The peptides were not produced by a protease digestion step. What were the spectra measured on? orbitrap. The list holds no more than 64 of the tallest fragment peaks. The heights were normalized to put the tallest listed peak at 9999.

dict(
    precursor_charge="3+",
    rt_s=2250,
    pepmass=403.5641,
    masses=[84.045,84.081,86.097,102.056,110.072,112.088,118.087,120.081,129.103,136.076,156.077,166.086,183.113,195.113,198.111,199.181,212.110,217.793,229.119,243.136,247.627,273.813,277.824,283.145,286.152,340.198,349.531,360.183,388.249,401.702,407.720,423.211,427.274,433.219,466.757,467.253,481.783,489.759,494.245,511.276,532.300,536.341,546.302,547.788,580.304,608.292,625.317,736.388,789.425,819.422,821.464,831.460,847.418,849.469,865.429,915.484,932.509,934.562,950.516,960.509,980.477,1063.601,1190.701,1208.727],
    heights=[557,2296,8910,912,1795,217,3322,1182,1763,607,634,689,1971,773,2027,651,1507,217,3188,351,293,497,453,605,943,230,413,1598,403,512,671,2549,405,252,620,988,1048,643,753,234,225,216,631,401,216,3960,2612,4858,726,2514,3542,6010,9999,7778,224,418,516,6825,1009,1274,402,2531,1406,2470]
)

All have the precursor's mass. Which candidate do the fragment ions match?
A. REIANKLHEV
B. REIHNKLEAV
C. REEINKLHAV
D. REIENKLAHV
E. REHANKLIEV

E, sequence REHANKLIEV. Ion types: b and y; matched: 4 for A, 3 for B, 3 for C, 3 for D and 11 for E.

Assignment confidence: almost certain, 99%
Peak assignments: 84.045 immonium E-H2O | 84.081 immonium K-NH3 | 86.097 immonium L/I | 102.056 immonium E | 110.072 immonium H | 112.088 immonium R-NH3 | 118.087 y1 | 212.110 b3 2+ | 229.119 y2-H2O | 243.136 int IE | 247.627 b4 2+ | 286.152 b2 | 360.183 b6-NH3 2+ | 423.211 b3 | 481.783 b8 2+ | 494.245 b4 | 546.302 b9 2+ | 608.292 b5 | 736.388 b6 | 831.460 b7-H2O | 849.469 b7